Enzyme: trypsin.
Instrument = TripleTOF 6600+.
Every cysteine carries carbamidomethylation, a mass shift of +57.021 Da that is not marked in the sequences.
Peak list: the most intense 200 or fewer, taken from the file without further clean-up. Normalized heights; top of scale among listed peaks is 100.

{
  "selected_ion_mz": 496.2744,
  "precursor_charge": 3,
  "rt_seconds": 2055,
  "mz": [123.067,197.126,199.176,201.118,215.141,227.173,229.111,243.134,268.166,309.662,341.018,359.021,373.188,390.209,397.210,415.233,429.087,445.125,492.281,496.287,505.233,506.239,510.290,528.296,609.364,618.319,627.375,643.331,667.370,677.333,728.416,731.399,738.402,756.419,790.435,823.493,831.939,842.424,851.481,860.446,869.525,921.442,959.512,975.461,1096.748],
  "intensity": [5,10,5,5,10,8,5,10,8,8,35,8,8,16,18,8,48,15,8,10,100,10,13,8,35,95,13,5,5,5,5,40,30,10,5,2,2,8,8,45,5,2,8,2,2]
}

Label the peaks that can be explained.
[(390.21, "y3"), (505.23, "y4"), (618.32, "y5"), (309.66, "y5^2+"), (731.40, "y6"), (860.45, "y7"), (959.51, "y8"), (243.13, "b2"), (528.30, "b5"), (627.38, "b6"), (756.42, "b7"), (123.07, "y2-NH3^2+"), (373.19, "y3-NH3"), (842.42, "y7-H2O"), (397.21, "b4-H2O"), (510.29, "b5-H2O"), (609.36, "b6-H2O"), (738.40, "b7-H2O"), (851.48, "b8-H2O"), (215.14, "a2"), (728.42, "a7"), (227.17, "int II"), (506.24, "y4 13C")]

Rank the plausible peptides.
{"ELATIVEIIDQSR": "almost certain, 99%"}

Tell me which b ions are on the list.
b2, b5, b6 and b7.

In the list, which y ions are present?
y3, y4, y5, y6, y7 and y8.

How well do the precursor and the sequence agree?
Theoretical m/z 496.2752; mass error -1.7 ppm.

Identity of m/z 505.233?
The identity of the m/z 505.233 peak is y4: the last 4 residues (DQSR), charge 1+.